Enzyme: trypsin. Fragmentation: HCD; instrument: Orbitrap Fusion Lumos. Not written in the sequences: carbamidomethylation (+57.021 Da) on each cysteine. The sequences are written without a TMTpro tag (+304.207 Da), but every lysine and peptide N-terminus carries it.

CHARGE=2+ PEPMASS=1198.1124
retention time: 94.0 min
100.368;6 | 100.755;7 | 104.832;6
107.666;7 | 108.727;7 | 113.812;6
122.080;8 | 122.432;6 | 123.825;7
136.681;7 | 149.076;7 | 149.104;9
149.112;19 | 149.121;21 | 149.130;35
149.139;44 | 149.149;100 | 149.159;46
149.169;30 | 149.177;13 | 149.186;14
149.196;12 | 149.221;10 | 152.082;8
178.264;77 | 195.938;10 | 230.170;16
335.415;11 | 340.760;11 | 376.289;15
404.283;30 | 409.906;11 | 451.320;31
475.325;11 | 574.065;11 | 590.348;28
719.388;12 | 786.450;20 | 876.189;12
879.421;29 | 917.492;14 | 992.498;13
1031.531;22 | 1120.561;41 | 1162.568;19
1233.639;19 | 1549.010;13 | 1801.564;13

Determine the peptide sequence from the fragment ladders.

Since the precursor at m/z 1198.1124 has charge 2+, its neutral mass is 2394.210 Da.

The y series is read from the C-terminus and starts from water plus a proton (19.018):
y1 451.320: +432.302 = K(+304.21)
y(n) 786.450: +335.130 = a gap (residues unknown)
y(n) 917.492: +131.042 = M
y(n) 1031.531: +114.039 = possibly N, or G + G
y(n) 1162.568: +131.037 = M
Remaining mass between the last y ion and MH+: 1232.65 = a gap (residues unknown)

b ladder as read from the N-terminus, with a proton (1.007) as the base:
b1 404.283: +403.276 = V with the terminal +304.21
b2 475.325: +71.042 = A
b3 590.348: +115.023 = D
b4 719.388: +129.040 = E
b5 879.421: +160.033 = C(+57.02)
b6 992.498: +113.077 = L/I
b7 1120.561: +128.063 = Q
b8 1233.639: +113.078 = L/I

These steps get as far as VADECLQLM[114.039]M[335.130]K, leaving the gaps open. I and L are not distinguished.

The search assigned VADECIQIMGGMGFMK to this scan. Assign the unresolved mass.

GG accounts for the 114.039 gap (calc. 114.043).
GFM accounts for the 335.130 gap (calc. 335.130).
The whole peptide comes to 2394.206 Da, against 2394.210 measured.

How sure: 0.99
Assignments: 376.289 a1, 404.283 b1, 451.320 y1, 475.325 b2, 590.348 b3, 719.388 b4, 786.450 y4, 879.421 b5, 917.492 y5, 992.498 b6, 1031.531 y7, 1120.561 b7, 1162.568 y8, 1233.639 b8